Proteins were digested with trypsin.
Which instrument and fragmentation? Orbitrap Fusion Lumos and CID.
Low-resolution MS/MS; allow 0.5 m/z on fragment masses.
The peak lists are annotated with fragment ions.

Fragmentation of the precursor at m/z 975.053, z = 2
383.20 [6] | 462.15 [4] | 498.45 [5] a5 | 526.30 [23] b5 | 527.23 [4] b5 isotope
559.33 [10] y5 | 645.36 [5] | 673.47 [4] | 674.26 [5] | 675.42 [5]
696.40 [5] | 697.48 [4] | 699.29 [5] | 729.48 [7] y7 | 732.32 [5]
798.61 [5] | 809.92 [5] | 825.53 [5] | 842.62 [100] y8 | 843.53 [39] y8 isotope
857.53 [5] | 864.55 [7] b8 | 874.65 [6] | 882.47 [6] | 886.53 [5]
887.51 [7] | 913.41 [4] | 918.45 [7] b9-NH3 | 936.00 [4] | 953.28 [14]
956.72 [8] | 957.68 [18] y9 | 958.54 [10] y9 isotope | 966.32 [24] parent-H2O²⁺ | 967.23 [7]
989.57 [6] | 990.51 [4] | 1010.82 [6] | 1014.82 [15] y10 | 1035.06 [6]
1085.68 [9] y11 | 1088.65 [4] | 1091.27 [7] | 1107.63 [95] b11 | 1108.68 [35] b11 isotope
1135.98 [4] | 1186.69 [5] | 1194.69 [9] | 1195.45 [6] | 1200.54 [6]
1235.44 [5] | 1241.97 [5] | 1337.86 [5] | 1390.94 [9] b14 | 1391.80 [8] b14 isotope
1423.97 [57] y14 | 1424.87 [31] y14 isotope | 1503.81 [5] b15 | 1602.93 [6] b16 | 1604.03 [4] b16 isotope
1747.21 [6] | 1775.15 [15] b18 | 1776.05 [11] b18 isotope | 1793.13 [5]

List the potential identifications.
GQPSRPLQAGDIAVLVTAR [very strong]